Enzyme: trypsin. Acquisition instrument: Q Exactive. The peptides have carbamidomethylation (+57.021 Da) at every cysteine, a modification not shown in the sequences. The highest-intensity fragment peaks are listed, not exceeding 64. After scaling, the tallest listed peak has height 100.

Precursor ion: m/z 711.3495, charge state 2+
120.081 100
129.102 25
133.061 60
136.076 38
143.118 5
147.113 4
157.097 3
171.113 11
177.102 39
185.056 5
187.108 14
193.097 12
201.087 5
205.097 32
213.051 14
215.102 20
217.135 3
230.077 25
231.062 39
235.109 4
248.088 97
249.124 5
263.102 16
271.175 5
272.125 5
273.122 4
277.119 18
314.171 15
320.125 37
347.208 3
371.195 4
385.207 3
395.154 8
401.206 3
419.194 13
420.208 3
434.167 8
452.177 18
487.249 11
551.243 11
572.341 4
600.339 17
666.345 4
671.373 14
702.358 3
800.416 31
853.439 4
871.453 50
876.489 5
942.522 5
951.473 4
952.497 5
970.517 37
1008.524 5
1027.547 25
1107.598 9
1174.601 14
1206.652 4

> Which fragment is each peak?
  120.081 immonium F
  248.088 y2
  133.061 y1
  871.453 b9
  231.062 y2-NH3
  177.102 int. GF-CO
  320.125 int. GFD
  970.517 b10
  205.097 int. GF
  800.416 b8
  230.077 y2-H2O
  129.102 int. VG-CO
  1027.547 b11
  452.177 y4
  600.339 b6
  263.102 int. FD
  314.171 int. ELA
  671.373 b7
  1174.601 b12
  419.194 int. VGFD
  551.243 y5
  487.249 b5
  171.113 int. AV
  434.167 y4-H2O
  395.154 y3
  271.175 b3
  201.087 int. AE
  272.125 int. AEA
  952.497 b10-H2O
  942.522 a10
  143.118 int. AV-CO
  235.109 int. FD-CO
  572.341 a6
  371.195 int. AEAV
  853.439 b9-H2O
  157.097 int. VG
  385.207 int. LAEA

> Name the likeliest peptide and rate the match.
{"KAASELAEAVGFDN": "confident, 99%"}

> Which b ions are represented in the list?
b3, b5, b6, b7, b8, b9, b10, b11 and b12.

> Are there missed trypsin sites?
Yes; the enzyme missed 1, after K1.

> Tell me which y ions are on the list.
y1, y2, y3, y4 and y5.